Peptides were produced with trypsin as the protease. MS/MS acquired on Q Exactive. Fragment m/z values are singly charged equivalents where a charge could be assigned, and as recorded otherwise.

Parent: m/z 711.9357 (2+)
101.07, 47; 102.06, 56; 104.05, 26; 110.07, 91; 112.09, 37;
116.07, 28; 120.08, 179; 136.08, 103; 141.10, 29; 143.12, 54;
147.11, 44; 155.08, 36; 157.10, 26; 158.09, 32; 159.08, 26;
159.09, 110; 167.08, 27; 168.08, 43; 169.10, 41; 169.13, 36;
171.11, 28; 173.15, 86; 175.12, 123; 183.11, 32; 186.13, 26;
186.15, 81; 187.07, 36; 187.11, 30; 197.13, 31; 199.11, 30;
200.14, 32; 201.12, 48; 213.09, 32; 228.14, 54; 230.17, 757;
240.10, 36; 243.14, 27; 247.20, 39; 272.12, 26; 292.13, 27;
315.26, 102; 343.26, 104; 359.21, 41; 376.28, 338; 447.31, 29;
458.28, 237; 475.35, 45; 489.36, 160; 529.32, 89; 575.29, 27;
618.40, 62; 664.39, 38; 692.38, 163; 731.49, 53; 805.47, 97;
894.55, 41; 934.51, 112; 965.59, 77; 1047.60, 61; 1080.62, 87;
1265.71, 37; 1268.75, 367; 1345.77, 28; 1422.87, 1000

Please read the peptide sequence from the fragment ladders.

The precursor ion (m/z 711.9357, charge 2+) has a neutral mass of 1421.857 Da.

The y-ion series, read from the C-terminus, with a start of 19.018 (water plus a proton):
y1 376.28: +357.26 = K(+229.16)
y2 489.36: +113.08 = L/I
y3 618.40: +129.04 = E
y4 731.49: +113.09 = L/I
y5 894.55: +163.06 = Y
y6 965.59: +71.04 = A
y7 1080.62: +115.03 = D
Whole peptide (MH+) minus the last y ion: 342.24 = L/I with the terminal +229.16

b ions read from the N-terminal end; the starting point is a proton (1.007):
b1 343.26: +342.25 = L/I with the terminal +229.16
b2 458.28: +115.02 = D
b3 529.32: +71.04 = A
b4 692.38: +163.06 = Y
b5 805.47: +113.09 = L/I
b6 934.51: +129.04 = E
b7 1047.60: +113.09 = L/I
From the last b ion to the whole peptide (MH+ - H2O): 357.25 = K(+229.16)

The matching sequence is (tmt)-IDAYIELK(tmt), which has a calculated mass of 1421.854 Da. The ladders do not distinguish L from I.

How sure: 99%
Peak labels:
ion	m/z
imm(E)	102.06
imm(Y)	136.08
intact tag	230.17
a1	315.26
b1	343.26
y1	376.28
b2	458.28
y2	489.36
b3	529.32
y3	618.40
a4	664.39
b4	692.38
y4	731.49
b5	805.47
y5	894.55
b6	934.51
y6	965.59
b7	1047.60
y7	1080.62
parent	1422.87